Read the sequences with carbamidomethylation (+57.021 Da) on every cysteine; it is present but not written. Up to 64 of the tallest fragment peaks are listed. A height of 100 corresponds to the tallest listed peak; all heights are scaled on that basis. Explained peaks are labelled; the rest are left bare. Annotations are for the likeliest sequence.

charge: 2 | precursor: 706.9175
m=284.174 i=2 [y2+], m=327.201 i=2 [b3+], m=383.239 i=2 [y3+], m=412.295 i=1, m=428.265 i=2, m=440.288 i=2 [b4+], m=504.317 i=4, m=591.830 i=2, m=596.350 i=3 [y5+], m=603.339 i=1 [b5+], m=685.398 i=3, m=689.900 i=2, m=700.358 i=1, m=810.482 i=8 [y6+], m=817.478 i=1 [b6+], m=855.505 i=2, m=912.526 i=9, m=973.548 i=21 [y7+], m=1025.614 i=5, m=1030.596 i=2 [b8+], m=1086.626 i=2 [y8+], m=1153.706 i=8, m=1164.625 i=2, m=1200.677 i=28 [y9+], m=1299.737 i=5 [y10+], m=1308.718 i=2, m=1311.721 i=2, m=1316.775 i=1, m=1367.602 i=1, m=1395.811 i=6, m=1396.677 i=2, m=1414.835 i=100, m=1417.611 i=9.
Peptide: LVNIYK(+86.04)NVVHK (0.90)
Mods: hydroxyisobutyrylation on K6; Theoretical neutral mass: 1411.8187 Da; Mass error: +1.2 ppm; Bond coverage: 8 of 10; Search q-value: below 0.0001; Protein: 5'-3' exoribonuclease 2 (Xrn2, Q9DBR1); Position in protein: 363-373

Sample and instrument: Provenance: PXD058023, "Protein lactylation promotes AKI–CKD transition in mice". Sample origin: Mus musculus. Recorded for this sample: material: kidney. The protease used was trypsin. MS/MS acquired on timsTOF Pro. The software merged each recognised isotope cluster into one peak at charge 1.